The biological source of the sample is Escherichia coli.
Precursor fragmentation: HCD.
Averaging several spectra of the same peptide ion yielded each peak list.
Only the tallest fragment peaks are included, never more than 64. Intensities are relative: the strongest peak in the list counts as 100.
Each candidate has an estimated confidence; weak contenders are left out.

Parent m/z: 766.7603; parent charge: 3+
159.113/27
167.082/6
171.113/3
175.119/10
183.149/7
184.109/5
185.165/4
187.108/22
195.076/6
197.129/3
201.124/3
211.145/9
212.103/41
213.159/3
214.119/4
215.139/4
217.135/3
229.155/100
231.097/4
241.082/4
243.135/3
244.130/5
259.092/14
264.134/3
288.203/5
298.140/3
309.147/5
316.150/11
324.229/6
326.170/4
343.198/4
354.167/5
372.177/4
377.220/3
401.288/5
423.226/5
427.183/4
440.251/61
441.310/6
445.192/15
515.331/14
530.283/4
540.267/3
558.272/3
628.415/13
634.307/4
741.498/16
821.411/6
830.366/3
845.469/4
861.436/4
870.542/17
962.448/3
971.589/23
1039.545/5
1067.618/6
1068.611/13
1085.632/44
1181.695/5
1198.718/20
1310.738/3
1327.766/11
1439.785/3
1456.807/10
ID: ELREKSVEELNTELLNLLR (0.98)
PTMs: none; Formula: C99H172N28O34; Monoisotopic mass: 2297.2591 Da; Explained intensity: 39%; Protein match: Large ribosomal subunit protein uL29 (rpmC, P0A7M6); Position in protein: 5-23; Taxon: Escherichia coli; Residues the ladder does not order: E1-L2, R3-V7
Ion assignments:
159.113/27 = none
167.082/6 = none
171.113/3 = none
175.119/10 = y1
183.149/7 = none
184.109/5 = none
185.165/4 = none
187.108/22 = none
195.076/6 = none
197.129/3 = none
201.124/3 = none
211.145/9 = none
212.103/41 = none
213.159/3 = none
214.119/4 = none
215.139/4 = a2
217.135/3 = none
229.155/100 = none
231.097/4 = none
241.082/4 = none
243.135/3 = b2
244.130/5 = none
259.092/14 = none
264.134/3 = none
288.203/5 = y2
298.140/3 = int(SVE-H2O)
309.147/5 = none
316.150/11 = int(SVE)
324.229/6 = none
326.170/4 = none
343.198/4 = none
354.167/5 = int(EEL-H2O)
372.177/4 = int(EEL)
377.220/3 = none
401.288/5 = y3
423.226/5 = none
427.183/4 = none
440.251/61 = none
441.310/6 = none
445.192/15 = int(SVEE)
515.331/14 = y4
530.283/4 = none
540.267/3 = none
558.272/3 = none
628.415/13 = y5
634.307/4 = none
741.498/16 = y6
821.411/6 = none
830.366/3 = none
845.469/4 = none
861.436/4 = none
870.542/17 = y7
962.448/3 = none
971.589/23 = y8
1039.545/5 = none
1067.618/6 = y9-H2O
1068.611/13 = y9-NH3
1085.632/44 = y9
1181.695/5 = y10-NH3
1198.718/20 = y10
1310.738/3 = y11-NH3
1327.766/11 = y11
1439.785/3 = y12-NH3
1456.807/10 = y12